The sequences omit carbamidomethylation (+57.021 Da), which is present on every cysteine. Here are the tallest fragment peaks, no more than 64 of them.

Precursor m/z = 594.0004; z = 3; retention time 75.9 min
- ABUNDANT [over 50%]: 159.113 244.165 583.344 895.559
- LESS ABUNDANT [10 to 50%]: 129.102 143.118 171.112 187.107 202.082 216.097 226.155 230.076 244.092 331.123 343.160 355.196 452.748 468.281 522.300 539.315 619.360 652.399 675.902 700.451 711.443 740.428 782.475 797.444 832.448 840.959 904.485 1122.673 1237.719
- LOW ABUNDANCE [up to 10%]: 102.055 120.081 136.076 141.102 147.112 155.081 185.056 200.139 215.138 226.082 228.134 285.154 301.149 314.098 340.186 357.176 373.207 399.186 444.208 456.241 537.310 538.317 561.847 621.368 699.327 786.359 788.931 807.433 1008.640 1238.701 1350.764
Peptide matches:
- VSNEIDNILAKPIEPK (99%)
Molecular formula: C79H134N20O26
Cleavages seen: 14 of 15
From protein: CRAL-TRIO domain-containing protein (MARPO_0030s0043, A0A2R6X871)
Location: 82-97
Neutral mass: 1778.979 Da
Labelled peaks: E immonium = 102.055, y1-18 = 129.102, y1 = 147.112, a2 = 159.113, b2 = 187.107, AK internal = 200.139, SN internal = 202.082, NE-28 internal = 216.097, NE-18 internal = 226.082, y2-18 = 226.155, NI internal = 228.134, DN internal = 230.076, NE internal = 244.092, y2 = 244.165, b3 = 301.149, SNE internal = 331.123, PIE internal = 340.186, IDN internal = 343.160, y3-18 = 355.196, NEI internal = 357.176, y3 = 373.207, SNEI internal = 444.208, IDNI internal = 456.241, y4-18 = 468.281, y10^2+ = 561.847, y5 = 583.344, y11^2+ = 619.360, y12^2+ = 675.902, y6 = 711.443, y13^2+ = 740.428, y7 = 782.475, y14-17^2+ = 788.931, y14^2+ = 797.444, y15-17^2+ = 832.448, y15^2+ = 840.959, y8 = 895.559, y9 = 1008.640, y11 = 1237.719

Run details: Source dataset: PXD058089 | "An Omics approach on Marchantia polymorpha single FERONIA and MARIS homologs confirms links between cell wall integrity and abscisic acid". Source organism: Marchantia polymorpha. Sample details: run type: fraction series; material: thallus with rhizoids; pooled conditions: Tak-1, Tak-2, Mpfer-1, Mpmri-1; extract: strong cation exchange fractionation; fraction: SCX fraction 7. Cleavage enzyme: trypsin. Precursors were fragmented using HCD; instrument: Q Exactive Plus.